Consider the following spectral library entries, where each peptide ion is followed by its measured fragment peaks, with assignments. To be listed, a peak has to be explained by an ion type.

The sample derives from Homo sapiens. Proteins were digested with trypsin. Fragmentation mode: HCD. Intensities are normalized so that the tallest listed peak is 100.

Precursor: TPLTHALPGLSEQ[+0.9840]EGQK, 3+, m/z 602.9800
147.11[9%] [y1]
155.08[25%] [PG internal]
173.13[15%] [LS-CO internal]
189.09[7%] [SE-CO internal]
199.11[8%] [b2]
201.12[9%] [LS internal]
217.08[9%] [SE internal]
258.14[7%] [y2-NH3]
268.17[8%] [LPG internal]
311.17[20%] [b6++]
332.19[20%] [y3]
355.20[8%] [PGLS internal]
367.71[8%] [b7++]
423.24[8%] [LTHA internal]
443.22[7%] [y4-H2O]
444.75[9%] [b9++]
461.24[21%] [y4]
520.29[8%] [PLTHA internal]
528.26[7%] [y10-H2O++]
537.26[100%] [y10++]
572.27[7%] [y5-H2O]
621.34[54%] [b6]
633.37[14%] [PLTHAL internal]
716.40[22%] [b7-H2O]
719.32[25%] [y6]
734.42[49%] [b7]
806.35[82%] [y7]
888.49[32%] [b9]
919.44[14%] [y8]
976.46[37%] [y9]
1073.51[62%] [y10]
Certainty: 99%

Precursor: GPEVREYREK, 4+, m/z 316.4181
102.06[11%] [imm E]
127.09[42%] [a2]
129.10[49%] [y1-H2O]
130.09[36%] [y1-NH3]
136.08[18%] [imm Y]
147.11[60%] [y1]
155.08[11%] [b2]
258.14[20%] [y2-H2O]
284.12[7%] [b3]
298.16[33%] [y4++]
302.16[100%] [y9++++]
302.41[30%] [y9++++ iso1]
327.18[31%] [y7+++]
370.20[35%] [y8+++]
402.55[22%] [y9+++]
440.73[7%] [y6++]
490.27[30%] [y7++]
514.26[15%] [EVRE internal]
545.79[8%] [y8-H2O++]
546.28[16%] [y8-NH3++]
554.79[40%] [y8++]
Certainty: 99%